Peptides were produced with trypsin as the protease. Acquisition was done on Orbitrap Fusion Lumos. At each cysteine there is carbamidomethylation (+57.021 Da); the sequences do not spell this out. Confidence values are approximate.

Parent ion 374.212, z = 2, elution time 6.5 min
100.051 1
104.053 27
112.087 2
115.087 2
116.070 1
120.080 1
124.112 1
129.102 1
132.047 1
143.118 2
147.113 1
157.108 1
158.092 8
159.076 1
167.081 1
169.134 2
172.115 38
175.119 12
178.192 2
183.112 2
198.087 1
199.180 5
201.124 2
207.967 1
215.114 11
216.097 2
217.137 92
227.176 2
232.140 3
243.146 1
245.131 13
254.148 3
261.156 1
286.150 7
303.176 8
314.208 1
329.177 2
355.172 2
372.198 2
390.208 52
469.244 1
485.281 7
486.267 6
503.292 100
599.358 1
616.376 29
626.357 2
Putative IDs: {"MLLSAGR": 0.99}
PTMs: none
Fragment assignments: 104.053 imm. M, 112.087 imm. R-NH3, 157.108 y1-H2O, 158.092 y1-NH3, 159.076 internal SA, 175.119 y1, 183.112 internal LS-H2O, 198.087 internal SAG-H2O, 199.180 internal LL-CO, 201.124 internal LS, 215.114 y2-NH3, 216.097 internal SAG, 217.137 a2, 227.176 internal LL, 232.140 y2, 243.146 y5-H2O++, 245.131 b2, 286.150 y3-NH3, 303.176 y3, 314.208 internal LLS, 372.198 y4-H2O, 390.208 y4, 485.281 y5-H2O, 486.267 y5-NH3, 503.292 y5, 616.376 y6